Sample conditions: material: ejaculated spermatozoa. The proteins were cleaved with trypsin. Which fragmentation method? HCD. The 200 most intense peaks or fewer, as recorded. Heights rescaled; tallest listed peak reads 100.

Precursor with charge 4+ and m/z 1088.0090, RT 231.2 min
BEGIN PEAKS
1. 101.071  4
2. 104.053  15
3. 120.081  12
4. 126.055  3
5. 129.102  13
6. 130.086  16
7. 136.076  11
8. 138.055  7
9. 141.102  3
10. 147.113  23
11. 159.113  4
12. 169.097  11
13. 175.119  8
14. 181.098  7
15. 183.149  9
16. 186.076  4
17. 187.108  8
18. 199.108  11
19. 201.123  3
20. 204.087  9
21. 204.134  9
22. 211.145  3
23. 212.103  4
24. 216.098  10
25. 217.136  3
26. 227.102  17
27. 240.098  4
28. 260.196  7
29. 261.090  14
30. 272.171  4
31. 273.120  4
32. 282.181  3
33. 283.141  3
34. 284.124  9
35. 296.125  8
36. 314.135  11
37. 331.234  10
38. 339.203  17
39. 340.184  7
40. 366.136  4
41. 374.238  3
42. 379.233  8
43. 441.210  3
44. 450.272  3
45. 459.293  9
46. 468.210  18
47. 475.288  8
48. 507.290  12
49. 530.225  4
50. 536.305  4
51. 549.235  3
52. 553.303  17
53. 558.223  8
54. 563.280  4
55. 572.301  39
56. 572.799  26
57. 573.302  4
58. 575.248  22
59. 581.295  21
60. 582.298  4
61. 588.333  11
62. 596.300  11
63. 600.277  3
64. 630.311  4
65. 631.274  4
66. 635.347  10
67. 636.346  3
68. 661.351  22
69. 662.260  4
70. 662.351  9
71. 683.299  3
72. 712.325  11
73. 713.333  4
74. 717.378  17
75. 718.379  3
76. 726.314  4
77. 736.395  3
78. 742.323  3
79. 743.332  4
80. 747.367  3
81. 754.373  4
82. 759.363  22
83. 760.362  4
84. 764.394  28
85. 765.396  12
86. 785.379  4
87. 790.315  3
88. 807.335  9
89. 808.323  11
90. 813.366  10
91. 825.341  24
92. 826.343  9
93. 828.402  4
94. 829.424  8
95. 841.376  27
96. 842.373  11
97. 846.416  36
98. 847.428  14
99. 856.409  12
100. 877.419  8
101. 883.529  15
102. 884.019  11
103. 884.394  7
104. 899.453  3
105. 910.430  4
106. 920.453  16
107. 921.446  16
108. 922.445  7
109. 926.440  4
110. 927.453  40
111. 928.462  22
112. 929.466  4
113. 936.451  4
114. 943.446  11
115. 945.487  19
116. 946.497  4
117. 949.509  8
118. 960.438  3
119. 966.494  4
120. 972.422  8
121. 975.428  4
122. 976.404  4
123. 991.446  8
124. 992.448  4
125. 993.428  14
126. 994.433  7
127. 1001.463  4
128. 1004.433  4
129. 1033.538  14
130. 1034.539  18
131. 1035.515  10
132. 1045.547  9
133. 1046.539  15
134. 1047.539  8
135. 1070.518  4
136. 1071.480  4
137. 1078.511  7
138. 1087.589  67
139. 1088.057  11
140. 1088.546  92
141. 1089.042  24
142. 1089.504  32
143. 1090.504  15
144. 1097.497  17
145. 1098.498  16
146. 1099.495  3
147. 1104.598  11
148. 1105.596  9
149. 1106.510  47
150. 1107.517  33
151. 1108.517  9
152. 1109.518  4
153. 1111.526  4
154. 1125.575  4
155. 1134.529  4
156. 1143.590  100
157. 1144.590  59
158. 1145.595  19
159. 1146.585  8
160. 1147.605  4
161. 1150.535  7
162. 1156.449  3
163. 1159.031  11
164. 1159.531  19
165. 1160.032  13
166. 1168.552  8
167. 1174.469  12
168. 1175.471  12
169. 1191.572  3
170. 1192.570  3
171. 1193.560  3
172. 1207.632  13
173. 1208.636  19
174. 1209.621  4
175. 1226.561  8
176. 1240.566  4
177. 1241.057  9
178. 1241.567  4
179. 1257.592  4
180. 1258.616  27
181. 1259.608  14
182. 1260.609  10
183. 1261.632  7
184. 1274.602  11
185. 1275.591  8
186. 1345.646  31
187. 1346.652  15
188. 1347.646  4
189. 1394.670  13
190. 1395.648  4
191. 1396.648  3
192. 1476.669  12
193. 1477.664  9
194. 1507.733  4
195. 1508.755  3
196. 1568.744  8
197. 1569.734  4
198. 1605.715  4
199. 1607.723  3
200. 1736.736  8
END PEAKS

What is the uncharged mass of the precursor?
4348.007 Da, where the mass equals 4 times (m/z − 1.00728).

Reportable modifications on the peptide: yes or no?
No, none.

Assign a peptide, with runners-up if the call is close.
YSPESFNPALPAPIQQEYPSGPEIMEMSDPTVEEEQALK (very strong, 99%)

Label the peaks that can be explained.
101.071 imm(Q); 104.053 imm(M); 120.081 imm(F); 129.102 y1-H2O; 130.086 y1-NH3; 136.076 imm(Y); 141.102 int PA-CO; 147.113 y1; 169.097 int PA; 181.098 int PT-H2O; 183.149 int LP-CO; 199.108 int PT; 201.123 int TV; 211.145 int LP; 212.103 int NP; 227.102 int PE; 260.196 y2; 261.090 int ME; 282.181 int PAL; 283.141 int NPA; 284.124 int GPE; 296.125 int SPE-H2O; 314.135 int SPE; 331.234 y3; 339.203 int PIQ; 340.184 int PEI; 379.233 int PALP; 450.272 int PALPA; 459.293 y4; 468.210 int PSGPE; 507.290 int PAPIQ; 572.301 y10++; 572.799 y10++ isotope; 573.302 y10++ 2nd isotope; 575.248 int PESFN; 581.295 int PSGPEI; 582.298 int PSGPEI isotope; 588.333 y5; 596.300 int PIQQE; 635.347 int PAPIQQ; 636.346 int PAPIQQ isotope; 717.378 y6; 718.379 y6 isotope; 759.363 int PIQQEY; 760.362 int PIQQEY isotope; 807.335 b7-H2O; 808.323 b7-NH3; 825.341 b7; 826.343 b7 isotope; 828.402 y7-H2O; 846.416 y7; 945.487 y8; 946.497 y8 isotope; 975.428 b9-H2O; 976.404 b9-NH3; 993.428 b9; 994.433 b9 isotope; 1046.539 y9; 1047.539 y9 isotope; 1106.510 b10; 1107.517 b10 isotope; 1108.517 b10 2nd isotope; 1109.518 b10 3rd isotope; 1125.575 y10-H2O; 1143.590 y10; 1144.590 y10 isotope; 1145.595 y10 2nd isotope; 1159.031 y21++; 1159.531 y21++ isotope; 1160.032 y21++ 2nd isotope; 1240.566 y22++; 1258.616 y11; 1274.602 b12; 1345.646 y12; 1346.652 y12 isotope; 1347.646 y12 2nd isotope; 1605.715 y14